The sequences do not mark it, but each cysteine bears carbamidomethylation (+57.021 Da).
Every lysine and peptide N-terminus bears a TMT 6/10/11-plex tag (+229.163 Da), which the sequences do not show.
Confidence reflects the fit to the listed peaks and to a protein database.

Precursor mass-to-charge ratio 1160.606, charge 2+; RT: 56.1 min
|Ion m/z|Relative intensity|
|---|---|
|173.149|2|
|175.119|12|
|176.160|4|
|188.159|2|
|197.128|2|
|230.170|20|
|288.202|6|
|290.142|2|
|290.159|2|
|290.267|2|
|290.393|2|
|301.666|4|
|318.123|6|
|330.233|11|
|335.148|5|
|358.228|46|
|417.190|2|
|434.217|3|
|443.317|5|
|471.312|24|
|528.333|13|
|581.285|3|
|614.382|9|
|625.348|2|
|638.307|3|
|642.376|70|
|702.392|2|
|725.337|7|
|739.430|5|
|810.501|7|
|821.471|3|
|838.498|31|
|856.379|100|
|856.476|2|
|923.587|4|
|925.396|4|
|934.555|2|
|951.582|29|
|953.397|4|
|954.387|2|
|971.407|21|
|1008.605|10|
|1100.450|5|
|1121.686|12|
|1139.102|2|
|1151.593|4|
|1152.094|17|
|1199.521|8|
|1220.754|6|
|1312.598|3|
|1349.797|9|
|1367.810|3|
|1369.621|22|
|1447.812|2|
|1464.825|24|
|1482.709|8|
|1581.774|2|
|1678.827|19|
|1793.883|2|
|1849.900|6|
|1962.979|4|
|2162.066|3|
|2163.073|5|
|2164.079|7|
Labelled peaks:
- 175.119: y1
- 197.128: int. PV
- 230.170: tag ion
- 318.123: y2-NH3
- 330.233: a1
- 335.148: y2
- 358.228: b1
- 417.190: y3-NH3
- 434.217: y3
- 443.317: a2
- 471.312: b2
- 528.333: b3
- 581.285: y4
- 614.382: a4
- 625.348: b4-NH3
- 638.307: y5
- 642.376: b4
- 725.337: y6
- 739.430: b5
- 810.501: a6
- 821.471: b6-NH3
- 838.498: b6
- 856.379: y7
- 923.587: a7
- 934.555: b7-NH3
- 951.582: b7
- 953.397: y8-H2O
- 954.387: y8-NH3
- 971.407: y8
- 1008.605: b8
- 1100.450: y9
- 1121.686: b9
- 1151.593: p-H2O^2+
- 1152.094: p-NH3^2+
- 1199.521: y10
- 1220.754: b10
- 1312.598: y11
- 1349.797: b11
- 1369.621: y12
- 1464.825: b12
- 1482.709: y13
- 1581.774: y14
- 1678.827: y15
- 1849.900: y17
- 1962.979: y18
Potential peptides:
1) QLGNPVIGIVEN[+0.9840]MSGFVCR	0.99
Share of listed intensity explained: 91%; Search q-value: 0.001; Protein match: Iron-sulfur cluster carrier protein (DQK91_17290, A0A6P1ZEL3); Order taken from the database: none

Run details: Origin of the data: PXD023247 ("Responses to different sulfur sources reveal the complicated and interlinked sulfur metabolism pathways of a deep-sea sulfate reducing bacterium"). Source species: Oceanidesulfovibrio marinus. Experimental condition: run type: fraction series; strain: CS1; material: cells. Proteolysis was carried out with trypsin. The instrument in this experiment was Q Exactive Plus; ions were fragmented by HCD.